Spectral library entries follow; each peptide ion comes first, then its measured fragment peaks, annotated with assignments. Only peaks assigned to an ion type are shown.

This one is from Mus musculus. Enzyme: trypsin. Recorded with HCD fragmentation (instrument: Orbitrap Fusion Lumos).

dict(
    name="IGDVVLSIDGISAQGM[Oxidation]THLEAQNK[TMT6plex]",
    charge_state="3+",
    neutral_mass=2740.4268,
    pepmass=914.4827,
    mz_values=[230.170,272.124,286.140,357.213,371.192,373.172,376.276,385.208,456.281,484.276,490.318,618.377,687.356,689.414,798.421,818.457,830.420,931.541,1068.599,1169.649,1252.685,1298.677,1309.705,1595.833],
    intensity_values=[51,37,100,43,33,17,55,37,14,19,24,26,11,71,35,88,11,74,57,35,15,10,40,23],
    annotation=["cleaved tag","internal GDV","b3","a4","internal GDVV","internal SIDG","y1","b4","a5","b5","y2","y3","y10^2","y4","y13-CH4SO^2","y5","y13^2","y6","y7","b12","y9-CH4SO","y9-H2O","y10-CH4SO","y13-CH4SO"]
)
Certainty: 99%

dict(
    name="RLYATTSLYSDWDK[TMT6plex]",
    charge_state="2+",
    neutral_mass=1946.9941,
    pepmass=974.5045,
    mz_values=[136.076,230.170,253.166,376.276,416.229,487.267,491.303,677.382,758.384,776.394,792.409,878.509,879.440,889.477,906.505,965.499,965.992,1041.573,1042.504,1052.541,1069.567,1155.596,1242.620,1253.615,1254.600,1271.626,1343.666,1444.717,1457.706,1515.754,1554.721,1555.707,1572.732],
    intensity_values=[5,49,11,66,6,5,11,39,4,5,6,9,12,3,4,11,25,7,12,4,4,6,7,6,35,100,7,6,5,3,4,18,58],
    annotation=["immonium Y","cleaved tag","b2-NH3","y1","b3-NH3","b4-NH3","y2","y3","y11^2","b7-NH3","y4","a8","y5","b8-NH3","b8","p-H2O^2","p-NH3^2","a9","y6","b9-NH3","b9","y7","y8","b11-H2O","b11-NH3","b11","y9","y10","b12","y11","b13-H2O","b13-NH3","b13"]
)
Certainty: 99%

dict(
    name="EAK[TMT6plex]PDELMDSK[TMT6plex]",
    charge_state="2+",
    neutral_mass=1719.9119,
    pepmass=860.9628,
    mz_values=[230.170,342.130,376.276,429.303,455.212,463.308,530.350,540.333,558.345,578.335,701.282,709.376,752.414,760.922,770.425,796.442,822.460,851.959,899.466,933.494,951.502,984.556,994.542,1012.551,1145.572,1163.582,1240.608,1258.619],
    intensity_values=[99,9,20,7,6,80,23,5,71,20,10,16,6,8,38,18,12,44,17,11,39,8,6,12,11,100,14,44],
    annotation=["cleaved tag","internal PDE","y1","internal AK[TMT6plex]","internal PDEL","y2","a3","b3-H2O","b3","y3","internal PDELMD","y4","b5-H2O","y9^2","b5","y10^2","y5","p-H2O^2","b6","y6-H2O","y6","a7","b7-H2O","b7","y8-H2O","y8","b9-H2O","b9"]
)
Certainty: 99%

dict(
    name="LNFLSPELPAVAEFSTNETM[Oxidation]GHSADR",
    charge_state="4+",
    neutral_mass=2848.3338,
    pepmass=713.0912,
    mz_values=[120.081,175.119,200.139,211.108,216.098,228.134,242.150,268.166,296.124,314.135,339.203,340.187,345.141,361.183,375.203,427.219,448.215,468.245,575.319,585.274,607.344,642.296,661.275,725.333,789.331,801.415,826.380,890.380,914.499,955.422,1019.421,1069.466,1133.463,1170.512,1234.510,1257.546,1321.544,1404.614],
    intensity_values=[80,54,13,20,16,100,11,50,13,27,16,43,12,20,53,17,47,12,17,29,14,60,13,38,23,26,54,32,23,27,19,44,21,23,12,38,22,17],
    annotation=["immonium F","y1","a2","b2-NH3","y4-NH3^2","b2","internal AVA","internal PAV","internal SPE-H2O","internal SPE","internal PAVA","internal PEL","internal TNE","y3","b3","internal LSPE","y4","internal PAVAE","b5","y5","internal PELPAV","y6","y12^2","y7-CH4SO","y7","b7","y8-CH4SO","y8","b8","y9-CH4SO","y9","y10-CH4SO","y10","y11-CH4SO","y11","y12-CH4SO","y12","y13-CH4SO"]
)
Certainty: 99%